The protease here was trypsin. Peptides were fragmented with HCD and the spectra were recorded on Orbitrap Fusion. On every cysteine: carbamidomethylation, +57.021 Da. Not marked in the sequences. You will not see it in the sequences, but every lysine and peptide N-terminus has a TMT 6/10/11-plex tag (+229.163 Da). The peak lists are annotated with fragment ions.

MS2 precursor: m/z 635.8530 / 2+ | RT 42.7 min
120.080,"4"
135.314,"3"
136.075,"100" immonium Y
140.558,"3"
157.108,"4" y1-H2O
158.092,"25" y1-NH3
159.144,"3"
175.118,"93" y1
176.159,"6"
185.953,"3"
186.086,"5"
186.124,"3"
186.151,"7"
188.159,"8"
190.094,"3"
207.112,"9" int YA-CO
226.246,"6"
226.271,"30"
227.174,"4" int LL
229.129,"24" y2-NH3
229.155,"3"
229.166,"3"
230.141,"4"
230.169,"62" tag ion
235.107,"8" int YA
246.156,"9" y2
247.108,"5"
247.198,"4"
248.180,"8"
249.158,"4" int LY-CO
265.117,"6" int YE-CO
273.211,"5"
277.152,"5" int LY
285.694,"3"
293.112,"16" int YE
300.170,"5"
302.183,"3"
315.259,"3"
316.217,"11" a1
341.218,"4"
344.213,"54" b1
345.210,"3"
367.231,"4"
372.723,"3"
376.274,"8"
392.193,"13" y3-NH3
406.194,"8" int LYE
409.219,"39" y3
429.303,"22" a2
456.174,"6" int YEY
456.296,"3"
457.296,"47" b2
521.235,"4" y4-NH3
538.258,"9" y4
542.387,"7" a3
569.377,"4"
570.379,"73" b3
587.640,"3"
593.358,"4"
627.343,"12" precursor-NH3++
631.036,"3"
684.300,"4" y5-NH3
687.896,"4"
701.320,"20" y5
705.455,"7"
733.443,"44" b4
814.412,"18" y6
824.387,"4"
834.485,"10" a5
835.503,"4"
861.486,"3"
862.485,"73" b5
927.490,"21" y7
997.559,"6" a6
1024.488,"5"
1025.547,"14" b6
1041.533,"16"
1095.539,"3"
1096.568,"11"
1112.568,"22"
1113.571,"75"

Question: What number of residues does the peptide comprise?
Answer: The peptide is 8 residues long.

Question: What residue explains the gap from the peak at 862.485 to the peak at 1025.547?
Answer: A residue mass of 163.063, that of tyrosine (Y), matches the observed gap of 163.062.

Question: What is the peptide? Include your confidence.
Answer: NLLYEYAR
How sure: 0.99